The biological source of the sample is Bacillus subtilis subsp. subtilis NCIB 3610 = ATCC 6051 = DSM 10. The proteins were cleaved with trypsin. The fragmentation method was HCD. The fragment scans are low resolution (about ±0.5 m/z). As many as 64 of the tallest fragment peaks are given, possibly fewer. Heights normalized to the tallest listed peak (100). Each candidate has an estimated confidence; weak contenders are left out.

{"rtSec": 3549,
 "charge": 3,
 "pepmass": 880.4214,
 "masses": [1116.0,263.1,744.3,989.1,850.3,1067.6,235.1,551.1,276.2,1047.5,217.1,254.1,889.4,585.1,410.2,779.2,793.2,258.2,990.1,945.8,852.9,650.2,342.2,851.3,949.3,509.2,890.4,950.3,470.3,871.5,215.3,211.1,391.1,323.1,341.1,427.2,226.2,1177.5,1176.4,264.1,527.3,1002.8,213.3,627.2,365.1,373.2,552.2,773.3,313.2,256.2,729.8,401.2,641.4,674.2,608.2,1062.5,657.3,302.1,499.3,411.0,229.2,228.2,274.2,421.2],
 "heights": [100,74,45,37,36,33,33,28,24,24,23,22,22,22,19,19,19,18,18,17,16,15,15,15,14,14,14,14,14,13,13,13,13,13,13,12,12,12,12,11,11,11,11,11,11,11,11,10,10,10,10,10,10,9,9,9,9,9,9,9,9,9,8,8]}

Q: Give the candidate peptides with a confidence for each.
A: FDFPGVSSVFVSGHNLVAEVC[Carbamidomethyl]DEK
Estimated probability: 0.99

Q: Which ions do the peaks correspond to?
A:
  276.2 y2
  391.1 y3
  551.1 y4
  650.2 y5
  779.2 y6
  850.3 y7
  949.3 y8
  1062.5 y9
  1176.4 y10
  657.3 y11(2+)
  852.9 y15(2+)
  989.1 y18(2+)
  744.3 y21(3+)
  263.1 b2
  410.2 b3
  235.1 a2
  552.2 y4+i
  851.3 y7+i

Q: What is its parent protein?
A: Bifunctional cytochrome P450/NADPH--P450 reductase 2 (cypB, O08336), residues 44 to 67.

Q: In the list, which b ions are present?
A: b2 and b3.